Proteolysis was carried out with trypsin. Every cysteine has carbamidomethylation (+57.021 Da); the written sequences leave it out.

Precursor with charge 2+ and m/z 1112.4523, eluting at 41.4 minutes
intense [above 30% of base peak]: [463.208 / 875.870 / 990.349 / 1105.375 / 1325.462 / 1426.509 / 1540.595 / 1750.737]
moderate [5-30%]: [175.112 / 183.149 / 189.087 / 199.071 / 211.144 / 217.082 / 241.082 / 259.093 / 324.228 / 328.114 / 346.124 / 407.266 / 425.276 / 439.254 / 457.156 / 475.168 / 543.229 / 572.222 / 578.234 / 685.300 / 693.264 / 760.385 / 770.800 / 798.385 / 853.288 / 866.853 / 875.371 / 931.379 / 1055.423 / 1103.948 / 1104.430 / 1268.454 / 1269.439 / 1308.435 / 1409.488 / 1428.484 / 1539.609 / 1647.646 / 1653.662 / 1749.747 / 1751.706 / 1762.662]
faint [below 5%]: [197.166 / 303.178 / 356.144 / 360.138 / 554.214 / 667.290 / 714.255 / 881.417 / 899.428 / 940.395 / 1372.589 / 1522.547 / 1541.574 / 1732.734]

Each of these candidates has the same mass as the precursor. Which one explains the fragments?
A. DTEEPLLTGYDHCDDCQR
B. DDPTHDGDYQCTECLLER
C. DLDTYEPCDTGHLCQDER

Answer: A
Matches among the b and y ions: 20 for A, 2 for B and 0 for C.

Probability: 99%
Matched peaks: 1426.509 (y11); 1325.462 (y10); 990.349 (y7); 463.208 (y3); 1105.375 (y8); 328.114 (b3-H2O); 578.234 (y4); 853.288 (y6); 211.144 (PL internal); 475.168 (b4); 685.300 (b6); 1749.747 (y14); 199.071 (b2-H2O); 346.124 (b3); 875.371 (y14++); 798.385 (b7); 1539.609 (y12); 1268.454 (y9); 259.093 (EE internal); 324.228 (PLL internal); 693.264 (y5); 183.149 (PL-CO internal); 217.082 (b2); 1409.488 (y11-NH3); 572.222 (b5); 457.156 (b4-H2O); 931.379 (y15-NH3++); 866.853 (y14-NH3++); 1103.948 (parent-NH3++); 1308.435 (y10-NH3); 241.082 (EE-H2O internal); 425.276 (PLLT internal); 189.087 (a2); 356.144 (EEP internal); 899.428 (b8); 667.290 (b6-H2O); 1522.547 (y12-NH3); 881.417 (b8-H2O); 360.138 (TEE internal); 303.178 (y2); 554.214 (b5-H2O)